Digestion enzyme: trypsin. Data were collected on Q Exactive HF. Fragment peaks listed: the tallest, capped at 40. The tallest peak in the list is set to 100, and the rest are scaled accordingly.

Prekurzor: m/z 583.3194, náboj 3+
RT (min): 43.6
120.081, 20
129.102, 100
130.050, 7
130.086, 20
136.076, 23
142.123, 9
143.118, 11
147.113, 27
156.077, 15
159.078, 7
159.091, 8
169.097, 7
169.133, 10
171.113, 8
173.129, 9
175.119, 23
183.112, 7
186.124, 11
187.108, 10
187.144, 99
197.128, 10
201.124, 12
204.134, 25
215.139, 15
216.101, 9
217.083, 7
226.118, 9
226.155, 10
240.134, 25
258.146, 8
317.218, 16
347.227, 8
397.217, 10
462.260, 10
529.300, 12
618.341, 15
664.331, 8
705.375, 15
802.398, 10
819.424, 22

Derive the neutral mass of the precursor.
(m/z − 1.00728) × 3 = 1746.936 Da.

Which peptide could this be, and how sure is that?
ASEKLVSTINSGVDTVK
Certainty: 99%

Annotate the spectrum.
129.102 (y(1)-H2O) | 147.113 (y(1)) | 819.424 (y(8)) | 130.086 (y(1)-NH3) | 705.375 (y(7)) | 618.341 (y(6)) | 529.300 (b(5)) | 462.260 (y(4)) | 802.398 (y(8)-NH3) | 347.227 (y(3)) | 159.078 (b(2))